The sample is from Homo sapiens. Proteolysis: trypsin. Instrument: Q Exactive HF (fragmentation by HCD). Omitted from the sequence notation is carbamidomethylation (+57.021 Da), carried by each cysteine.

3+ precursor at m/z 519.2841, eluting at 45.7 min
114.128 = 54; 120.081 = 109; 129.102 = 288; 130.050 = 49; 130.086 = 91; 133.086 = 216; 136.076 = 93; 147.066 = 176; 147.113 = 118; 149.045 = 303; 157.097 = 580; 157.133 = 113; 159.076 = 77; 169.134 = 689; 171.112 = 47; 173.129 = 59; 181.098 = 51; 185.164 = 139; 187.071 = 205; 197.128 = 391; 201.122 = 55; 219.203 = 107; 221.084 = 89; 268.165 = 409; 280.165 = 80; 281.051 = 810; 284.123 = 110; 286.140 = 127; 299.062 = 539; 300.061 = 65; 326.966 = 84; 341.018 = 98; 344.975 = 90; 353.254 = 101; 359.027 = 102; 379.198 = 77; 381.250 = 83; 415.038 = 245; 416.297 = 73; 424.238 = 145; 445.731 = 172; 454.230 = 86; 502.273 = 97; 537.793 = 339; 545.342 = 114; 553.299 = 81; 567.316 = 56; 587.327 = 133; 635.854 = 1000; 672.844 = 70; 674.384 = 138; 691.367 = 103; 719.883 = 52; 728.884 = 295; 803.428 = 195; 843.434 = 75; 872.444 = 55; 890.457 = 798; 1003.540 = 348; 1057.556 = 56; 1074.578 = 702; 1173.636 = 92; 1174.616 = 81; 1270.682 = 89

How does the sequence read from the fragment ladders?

The precursor appears at m/z 519.2841 with charge 3+; its neutral mass is 1554.830 Da.

Here is the y series, read from the C-terminus and starting from water plus a proton (19.018):
y1 147.113: +128.095 = K
y3 416.297: +269.184 = a gap that may be L/I + R (this step gives no order)
y4 545.342: +129.045 = E
y5 674.384: +129.042 = E
y6 803.428: +129.044 = E
y7 890.457: +87.029 = S
y8 1003.540: +113.083 = L/I
y9 1074.578: +71.038 = A
y10 1173.636: +99.058 = V
Delta mass, final y ion to intact peptide (MH+): 382.20 = an open gap

For the b series, read from the N-terminus and start from a proton (1.007):
b? 157.097: +156.090 = a gap that may be R, or G + V (this step gives no order)
b? 286.140: +129.043 = E
b? 553.299: +267.159 = an open gap

Joining the ladders at b 286.140 and y 1173.636: 97.07 = P

Result: (156.090 Da)EPVALSEEE(269.184 Da)K, incomplete where a mass is shown. Any L could be I.

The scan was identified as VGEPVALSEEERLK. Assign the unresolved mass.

156.090 Da is VG, whose residues add up to 156.090.
269.184 Da is RL, whose residues add up to 269.185.
Calculated mass 1554.825 Da; observed 1554.830 Da.

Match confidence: high
Explained peaks: 129.102 [a2] | 130.086 [y1-NH3] | 147.113 [y1] | 157.097 [b2] | 159.076 [int GE-CO] | 169.134 [int PV-CO] | 171.112 [int VA] | 173.129 [int LS-CO] | 187.071 [int GE] | 197.128 [int PV] | 201.122 [int LS] | 268.165 [int PVA] | 284.123 [int GEP] | 286.140 [b3] | 381.250 [int PVAL] | 416.297 [y3] | 424.238 [y11+++] | 445.731 [y7++] | 502.273 [y8++] | 537.793 [y9++] | 545.342 [y4] | 553.299 [b6] | 587.327 [y10++] | 635.854 [y11++] | 674.384 [y5] | 691.367 [y12-H2O++] | 719.883 [y13-H2O++] | 728.884 [y13++] | 803.428 [y6] | 872.444 [y7-H2O] | 890.457 [y7] | 1003.540 [y8] | 1057.556 [y9-NH3] | 1074.578 [y9] | 1173.636 [y10]